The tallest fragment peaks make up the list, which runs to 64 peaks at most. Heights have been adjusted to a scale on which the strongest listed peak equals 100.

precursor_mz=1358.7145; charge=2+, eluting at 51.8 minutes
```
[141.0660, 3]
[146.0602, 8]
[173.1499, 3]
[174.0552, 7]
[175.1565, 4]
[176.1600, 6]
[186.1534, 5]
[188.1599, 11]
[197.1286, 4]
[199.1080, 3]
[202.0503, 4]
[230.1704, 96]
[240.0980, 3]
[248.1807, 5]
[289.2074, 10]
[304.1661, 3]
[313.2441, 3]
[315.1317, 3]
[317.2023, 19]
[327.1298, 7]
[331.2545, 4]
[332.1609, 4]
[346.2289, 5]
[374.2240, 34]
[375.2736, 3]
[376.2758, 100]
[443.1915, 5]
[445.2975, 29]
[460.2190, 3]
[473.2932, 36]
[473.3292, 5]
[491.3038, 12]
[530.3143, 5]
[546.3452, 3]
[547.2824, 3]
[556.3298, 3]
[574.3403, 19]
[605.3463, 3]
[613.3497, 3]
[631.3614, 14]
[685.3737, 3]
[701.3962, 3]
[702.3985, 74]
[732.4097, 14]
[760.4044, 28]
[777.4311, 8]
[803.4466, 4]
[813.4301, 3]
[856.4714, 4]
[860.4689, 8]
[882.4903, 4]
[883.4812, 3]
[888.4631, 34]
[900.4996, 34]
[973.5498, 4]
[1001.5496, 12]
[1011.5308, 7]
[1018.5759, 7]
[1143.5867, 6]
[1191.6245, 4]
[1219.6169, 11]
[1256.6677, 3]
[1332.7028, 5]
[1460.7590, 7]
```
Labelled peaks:
- y(1), 376.28
- y(2), 491.30
- y(3), 605.35
- y(4), 702.40
- y(5), 803.45
- y(6), 900.50
- y(8), 1143.59
- y(9), 1256.67
- b(1), 317.20
- b(2), 374.22
- b(3), 473.29
- b(4), 574.34
- b(5), 631.36
- b(6), 760.40
- b(7), 888.46
- b(8), 1001.55
- b(9), 1219.62
- b(10), 1332.70
- b(11), 1460.76
- y(4)-NH3, 685.37
- y(6)-H2O, 882.49
- y(6)-NH3, 883.48
- y(7)-H2O, 1011.53
- b(4)-H2O, 556.33
- b(5)-H2O, 613.35
- a(1), 289.21
- a(2), 346.23
- a(3), 445.30
- a(4), 546.35
- a(6), 732.41
- a(7), 860.47
- a(8), 973.55
- a(9), 1191.62
- int. PT, 199.11
- int. IW[Dioxidation]-CO, 304.17
- int. GEQ, 315.13
- int. PND, 327.13
- int. IW[Dioxidation], 332.16
- int. QIW[Dioxidation], 460.22
- tag ion, 230.17
Top candidate: [TMT6plex]-SGVTGEQIW[Dioxidation]LQINEPTPNDK[TMT6plex] (prob. 0.90)
PTMs: a TMT 6/10/11-plex tag on the N-terminus, dioxidation on W9 and a TMT 6/10/11-plex tag on K20
Formula: C113[13C]8H192N28[15N]2O40
Theoretical neutral mass: 2715.4121 Da
Share of listed intensity explained: 85%
Bond coverage: 18 of 19
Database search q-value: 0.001
Protein match: Myomesin-1 (Myom1, Q62234)
Organism: Mus musculus
Neutral mass: 2715.414 Da
Order taken from the database: N13-E14

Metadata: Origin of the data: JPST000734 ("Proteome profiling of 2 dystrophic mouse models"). The analysed material came from Mus musculus. Experimental condition: strain: C57BL/6 background; material: tibialis anterior muscle; health: mixed: healthy and Duchenne muscular dystrophy models; time: 16 weeks of age; multiplexed genotypes: wild type, mdx, mdx52 (3 mice each); fraction: IEF fraction 29. enzyme=trypsin. These are HCD spectra acquired on Q Exactive.